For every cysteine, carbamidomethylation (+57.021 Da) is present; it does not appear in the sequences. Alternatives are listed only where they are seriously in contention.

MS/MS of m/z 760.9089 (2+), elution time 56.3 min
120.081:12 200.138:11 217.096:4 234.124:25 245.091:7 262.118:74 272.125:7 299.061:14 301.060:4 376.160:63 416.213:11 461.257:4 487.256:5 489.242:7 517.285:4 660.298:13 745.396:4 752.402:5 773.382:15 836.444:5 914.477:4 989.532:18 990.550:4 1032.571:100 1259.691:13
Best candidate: NFNIPVNFSDILK (90%)
PTMs: none; Chemical formula: C71H109N17O20; Matched intensity: 74%; From protein: Transmembrane protein 69 (NEZAVI_LOCUS13048, A0A9P0MW67); Residues: 67-79; Order not shown by the fragments: N1-F2, P5-V6, N7-K13
Fragment assignments: y7 = 836.44, y9 = 1032.57, y11 = 1259.69, b2 = 262.12, b3 = 376.16, b4 = 489.24, b2-NH3 = 245.09, a2 = 234.12, internal PVNFSD = 660.30, F immonium = 120.08

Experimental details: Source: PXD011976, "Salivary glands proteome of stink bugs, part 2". The sample is from Nezara viridula. The sample: material: salivary glands; sex and stage: mature female; extract: soluble protein extract, trypsin digest. The enzyme used for digestion was trypsin. MS/MS acquired on Q Exactive Plus.